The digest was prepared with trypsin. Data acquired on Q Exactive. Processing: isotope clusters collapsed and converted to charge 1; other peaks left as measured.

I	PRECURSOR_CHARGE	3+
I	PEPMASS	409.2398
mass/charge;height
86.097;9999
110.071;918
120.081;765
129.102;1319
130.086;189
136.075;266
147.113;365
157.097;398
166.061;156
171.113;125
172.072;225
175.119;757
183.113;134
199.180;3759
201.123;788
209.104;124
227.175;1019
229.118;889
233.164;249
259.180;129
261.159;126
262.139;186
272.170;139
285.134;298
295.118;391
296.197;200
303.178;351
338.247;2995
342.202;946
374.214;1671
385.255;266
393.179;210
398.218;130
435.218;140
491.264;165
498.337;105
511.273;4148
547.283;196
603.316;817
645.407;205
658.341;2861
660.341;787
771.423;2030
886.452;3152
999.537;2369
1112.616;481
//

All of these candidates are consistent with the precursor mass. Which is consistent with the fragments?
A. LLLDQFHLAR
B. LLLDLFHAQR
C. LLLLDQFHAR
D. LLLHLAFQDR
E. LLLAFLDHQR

LLLDLFHAQR, listed as B.

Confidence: confident, 99%
Matched peaks: 86.097 = imm. L/I; 110.071 = imm. H; 120.081 = imm. F; 175.119 = y1; 199.180 = a2; 201.123 = internal LD-CO; 209.104 = internal HA; 227.175 = b2; 229.118 = internal LD; 233.164 = internal LF-CO; 261.159 = internal LF; 285.134 = internal FH; 303.178 = y2; 342.202 = internal LLD; 374.214 = y3; 398.218 = internal LFH; 435.218 = y7-NH3^2; 491.264 = y8-H2O^2; 511.273 = y4; 658.341 = y5; 771.423 = y6; 886.452 = y7; 999.537 = y8; 1112.616 = y9